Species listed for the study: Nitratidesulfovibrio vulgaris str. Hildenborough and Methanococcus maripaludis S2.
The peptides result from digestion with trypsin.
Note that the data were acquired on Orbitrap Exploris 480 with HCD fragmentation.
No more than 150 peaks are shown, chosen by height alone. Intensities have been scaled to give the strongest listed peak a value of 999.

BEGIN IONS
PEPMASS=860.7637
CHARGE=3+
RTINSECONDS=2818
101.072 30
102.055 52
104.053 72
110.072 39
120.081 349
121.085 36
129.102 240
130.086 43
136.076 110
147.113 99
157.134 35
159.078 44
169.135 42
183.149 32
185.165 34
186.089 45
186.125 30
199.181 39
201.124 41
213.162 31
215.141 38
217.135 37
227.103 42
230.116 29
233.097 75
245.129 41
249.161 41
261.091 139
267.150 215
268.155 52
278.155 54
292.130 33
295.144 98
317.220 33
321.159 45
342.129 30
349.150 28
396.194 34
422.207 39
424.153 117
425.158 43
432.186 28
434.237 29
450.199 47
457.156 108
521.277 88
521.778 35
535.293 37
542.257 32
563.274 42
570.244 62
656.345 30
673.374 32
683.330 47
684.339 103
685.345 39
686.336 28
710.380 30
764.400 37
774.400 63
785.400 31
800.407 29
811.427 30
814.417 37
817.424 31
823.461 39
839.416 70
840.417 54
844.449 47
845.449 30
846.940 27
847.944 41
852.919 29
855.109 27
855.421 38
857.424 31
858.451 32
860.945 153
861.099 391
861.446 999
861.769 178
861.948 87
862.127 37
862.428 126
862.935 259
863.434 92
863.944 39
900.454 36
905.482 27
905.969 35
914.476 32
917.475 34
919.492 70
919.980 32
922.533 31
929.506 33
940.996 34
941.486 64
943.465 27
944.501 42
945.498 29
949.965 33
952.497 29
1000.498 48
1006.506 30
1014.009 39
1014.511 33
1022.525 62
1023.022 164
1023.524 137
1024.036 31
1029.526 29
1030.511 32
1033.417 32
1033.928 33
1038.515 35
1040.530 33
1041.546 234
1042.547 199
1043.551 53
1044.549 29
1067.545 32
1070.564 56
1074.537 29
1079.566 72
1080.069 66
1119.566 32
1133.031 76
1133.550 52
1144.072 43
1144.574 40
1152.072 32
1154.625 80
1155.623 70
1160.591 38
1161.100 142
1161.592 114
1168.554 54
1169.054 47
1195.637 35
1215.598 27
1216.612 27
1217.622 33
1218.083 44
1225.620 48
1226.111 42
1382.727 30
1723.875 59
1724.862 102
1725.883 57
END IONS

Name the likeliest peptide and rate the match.
FFTGAGYIPEDDILPFIYKDMK
Posterior probability: 99%

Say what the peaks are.
imm(E): 102.055
imm(M): 104.053
imm(F): 120.081
imm(F) iso1: 121.085
y1-H2O: 129.102
y1-NH3: 130.086
imm(Y): 136.076
y1: 147.113
int GAG: 186.089
int TGA: 230.116
a2: 267.150
a2 iso1: 268.155
y2: 278.155
int AGY: 292.130
b2: 295.144
int PED: 342.129
int GAGY: 349.150
b3: 396.194
int PEDD: 457.156
y4: 521.277
int PEDDI: 570.244
int PEDDIL: 683.330
y5: 684.339
y5 iso1: 685.345
int PFIYKD: 764.400
b8-H2O: 839.416
b8-H2O iso1: 840.417
b8: 857.424
y14++: 862.428
y14++ iso1: 862.935
y14++ iso2: 863.434
y7: 944.501
y7 iso1: 945.498
y16++: 1000.498
y8: 1041.546
y8 iso1: 1042.547
y8 iso2: 1043.551
y8 iso3: 1044.549
b20++: 1152.072
y9: 1154.625
y9 iso1: 1155.623
y11: 1382.727
y14: 1723.875

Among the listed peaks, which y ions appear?
y1, y2, y4, y5, y7, y8, y9, y11, y14 and y16.

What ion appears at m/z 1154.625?
m/z 1154.625 is labelled y9, which refers to the last 9 residues (LPFIYKDMK), charge 1+.

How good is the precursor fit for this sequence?
Referenced to the computed m/z of 860.7625, the error is +1.3 ppm.

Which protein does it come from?
Phytoene dehydrogenase-like protein (MMP0146, Q6M0X2, Methanococcus maripaludis), residues 170 to 191.